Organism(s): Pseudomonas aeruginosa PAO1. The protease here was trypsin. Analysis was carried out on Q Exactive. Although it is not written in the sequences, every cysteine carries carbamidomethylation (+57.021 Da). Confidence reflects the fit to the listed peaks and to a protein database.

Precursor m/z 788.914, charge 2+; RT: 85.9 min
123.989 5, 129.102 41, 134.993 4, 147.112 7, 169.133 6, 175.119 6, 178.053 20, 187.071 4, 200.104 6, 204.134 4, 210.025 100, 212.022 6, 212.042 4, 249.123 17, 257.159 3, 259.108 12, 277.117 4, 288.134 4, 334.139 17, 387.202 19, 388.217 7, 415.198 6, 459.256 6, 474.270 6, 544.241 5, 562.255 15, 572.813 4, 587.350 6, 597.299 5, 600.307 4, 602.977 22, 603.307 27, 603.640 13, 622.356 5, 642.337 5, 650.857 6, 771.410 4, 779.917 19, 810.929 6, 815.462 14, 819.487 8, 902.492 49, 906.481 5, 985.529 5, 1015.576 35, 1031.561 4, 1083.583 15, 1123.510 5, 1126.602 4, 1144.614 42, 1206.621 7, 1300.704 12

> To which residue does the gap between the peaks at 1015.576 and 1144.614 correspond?
The match is glutamate (E): gap 129.038, residue mass 129.043.

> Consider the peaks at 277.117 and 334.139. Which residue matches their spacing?
The difference is 57.022, which corresponds to glycine (G), residue mass 57.021.

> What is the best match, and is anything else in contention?
EFGVELSEVKASGPK [99%]

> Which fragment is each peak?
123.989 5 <unassigned>, 129.102 41 <y1-H2O>, 134.993 4 <unassigned>, 147.112 7 <y1>, 169.133 6 <unassigned>, 175.119 6 <unassigned>, 178.053 20 <unassigned>, 187.071 4 <unassigned>, 200.104 6 <unassigned>, 204.134 4 <unassigned>, 210.025 100 <unassigned>, 212.022 6 <unassigned>, 212.042 4 <unassigned>, 249.123 17 <a2>, 257.159 3 <unassigned>, 259.108 12 <b2-H2O>, 277.117 4 <b2>, 288.134 4 <unassigned>, 334.139 17 <b3>, 387.202 19 <unassigned>, 388.217 7 <y4>, 415.198 6 <b4-H2O>, 459.256 6 <y5>, 474.270 6 <unassigned>, 544.241 5 <b5-H2O>, 562.255 15 <b5>, 572.813 4 <y11++>, 587.350 6 <y6>, 597.299 5 <unassigned>, 600.307 4 <unassigned>, 602.977 22 <unassigned>, 603.307 27 <unassigned>, 603.640 13 <unassigned>, 622.356 5 <unassigned>, 642.337 5 <unassigned>, 650.857 6 <y13++>, 771.410 4 <unassigned>, 779.917 19 <unassigned>, 810.929 6 <unassigned>, 815.462 14 <y8>, 819.487 8 <unassigned>, 902.492 49 <y9>, 906.481 5 <unassigned>, 985.529 5 <unassigned>, 1015.576 35 <y10>, 1031.561 4 <unassigned>, 1083.583 15 <unassigned>, 1123.510 5 <unassigned>, 1126.602 4 <y11-H2O>, 1144.614 42 <y11>, 1206.621 7 <unassigned>, 1300.704 12 <y13>

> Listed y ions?
y1, y4, y5, y6, y8, y9, y10, y11 and y13.

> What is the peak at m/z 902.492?
Assignment for m/z 902.492: y9, i.e. the last 9 residues (SEVKASGPK), charge 1+.

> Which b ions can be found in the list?
b2, b3 and b5.